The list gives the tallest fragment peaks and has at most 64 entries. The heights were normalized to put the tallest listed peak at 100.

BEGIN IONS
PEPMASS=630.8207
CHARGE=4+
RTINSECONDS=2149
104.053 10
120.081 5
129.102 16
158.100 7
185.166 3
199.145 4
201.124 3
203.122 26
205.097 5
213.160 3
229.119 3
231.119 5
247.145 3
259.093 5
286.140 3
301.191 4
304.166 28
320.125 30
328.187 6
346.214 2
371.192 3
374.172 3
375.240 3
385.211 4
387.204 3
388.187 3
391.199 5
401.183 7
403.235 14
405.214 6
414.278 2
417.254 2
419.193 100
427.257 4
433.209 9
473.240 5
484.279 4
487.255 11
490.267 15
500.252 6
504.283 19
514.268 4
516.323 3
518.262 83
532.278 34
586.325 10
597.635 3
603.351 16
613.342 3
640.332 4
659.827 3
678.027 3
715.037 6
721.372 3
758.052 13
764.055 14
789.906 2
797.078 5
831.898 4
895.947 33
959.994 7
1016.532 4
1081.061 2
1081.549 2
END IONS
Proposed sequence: no peptide assigned
Observed mass: 2519.254 Da

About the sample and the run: Species in the dataset: Nitratidesulfovibrio vulgaris str. Hildenborough and Methanococcus maripaludis S2. Sample details: treatment: monoculture; material: whole cells; medium: CCMA medium, anaerobic, 37 °C; time: stationary phase. The proteins had been digested by trypsin. Fragmentation: HCD; instrument: Orbitrap Exploris 480.